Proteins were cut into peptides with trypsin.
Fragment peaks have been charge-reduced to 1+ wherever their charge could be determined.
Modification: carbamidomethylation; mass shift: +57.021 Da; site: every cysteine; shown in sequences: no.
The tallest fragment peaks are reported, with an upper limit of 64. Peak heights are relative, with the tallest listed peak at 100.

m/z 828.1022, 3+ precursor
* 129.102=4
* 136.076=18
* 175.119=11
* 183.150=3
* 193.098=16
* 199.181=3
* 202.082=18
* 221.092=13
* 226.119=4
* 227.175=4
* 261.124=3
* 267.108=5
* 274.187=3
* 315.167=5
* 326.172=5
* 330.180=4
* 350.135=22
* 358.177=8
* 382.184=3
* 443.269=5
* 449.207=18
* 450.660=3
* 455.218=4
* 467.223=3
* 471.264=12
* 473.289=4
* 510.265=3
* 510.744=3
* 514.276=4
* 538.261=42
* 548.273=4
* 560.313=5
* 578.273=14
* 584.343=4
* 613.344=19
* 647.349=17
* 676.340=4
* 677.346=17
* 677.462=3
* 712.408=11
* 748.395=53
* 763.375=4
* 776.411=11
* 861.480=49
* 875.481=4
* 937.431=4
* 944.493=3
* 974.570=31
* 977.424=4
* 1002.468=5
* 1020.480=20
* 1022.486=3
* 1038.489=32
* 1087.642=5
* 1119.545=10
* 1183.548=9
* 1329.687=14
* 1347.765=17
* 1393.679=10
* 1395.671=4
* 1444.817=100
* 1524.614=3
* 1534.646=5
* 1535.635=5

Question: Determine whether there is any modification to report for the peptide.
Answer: Modifications to report: none.

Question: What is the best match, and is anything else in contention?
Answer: HESIAPQSSTPPYLILTSSAQVR
Reliability: firm

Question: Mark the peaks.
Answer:
136.076: Y immonium
175.119: y1
199.181: int LI-CO
226.119: int PQ
227.175: int LI
261.124: int PY
267.108: b2
274.187: y2
315.167: y6-H2O^2+
358.177: int PPY
382.184: b7^2+
449.207: b4-H2O
467.223: b4
473.289: y4
510.265: a5
510.744: b10-H2O^2+
538.261: b5
560.313: y5
584.343: int PPYLI
647.349: y6
748.395: y7
763.375: b7
861.480: y8
937.431: b9
974.570: y9
1020.480: b10-H2O
1038.489: b10
1087.642: y10
1347.765: y12
1395.671: b13
1444.817: y13

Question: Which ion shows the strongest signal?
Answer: Ion y13 is the peak at m/z 1444.817: the last 13 residues (PPYLILTSSAQVR), charge 1+.

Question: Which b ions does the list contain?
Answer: b2, b4, b5, b7, b9, b10 and b13.